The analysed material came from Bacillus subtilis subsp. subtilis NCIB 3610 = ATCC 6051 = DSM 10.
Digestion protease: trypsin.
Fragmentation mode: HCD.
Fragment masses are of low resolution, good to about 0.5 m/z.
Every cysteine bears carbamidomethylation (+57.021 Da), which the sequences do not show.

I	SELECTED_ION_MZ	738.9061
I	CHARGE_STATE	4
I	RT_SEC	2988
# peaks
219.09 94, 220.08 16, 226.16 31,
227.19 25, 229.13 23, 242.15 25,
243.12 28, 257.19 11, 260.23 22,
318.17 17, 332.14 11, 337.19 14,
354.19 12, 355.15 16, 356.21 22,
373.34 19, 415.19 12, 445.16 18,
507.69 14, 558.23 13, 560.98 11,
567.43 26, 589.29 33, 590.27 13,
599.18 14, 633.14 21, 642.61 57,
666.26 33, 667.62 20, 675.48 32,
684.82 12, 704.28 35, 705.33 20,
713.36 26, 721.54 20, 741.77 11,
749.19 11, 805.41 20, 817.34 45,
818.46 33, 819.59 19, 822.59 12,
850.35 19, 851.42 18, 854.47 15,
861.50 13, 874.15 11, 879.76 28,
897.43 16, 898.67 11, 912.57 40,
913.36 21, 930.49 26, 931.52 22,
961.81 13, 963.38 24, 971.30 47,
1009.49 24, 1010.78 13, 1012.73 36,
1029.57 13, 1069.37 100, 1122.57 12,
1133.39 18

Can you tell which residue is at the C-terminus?
That is lysine (K).

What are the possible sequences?
AFVENKKPVFAICHGPQVLIDTDLLK, 99%

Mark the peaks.
260.23 [y2]; 373.34 [y3]; 589.29 [y5]; 704.28 [y6]; 930.49 [y8]; 1029.57 [y9]; 805.41 [y14++]; 861.50 [y15++]; 219.09 [b2]; 318.17 [b3]; 850.35 [b15++]; 822.59 [b22+++]; 242.15 [y2-H2O]; 243.12 [y2-NH3]; 355.15 [y3-H2O]; 356.21 [y3-NH3]; 817.34 [y7 or b7]; 897.43 [b8-NH3 or y16++]; 912.57 [y24+++ or y8-H2O]; 590.27 [y5 isotope]; 705.33 [y6 isotope]

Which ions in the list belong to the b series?
b2, b3, b15 and b22.

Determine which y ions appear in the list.
y2, y3, y5, y6, y8, y9, y14 and y15.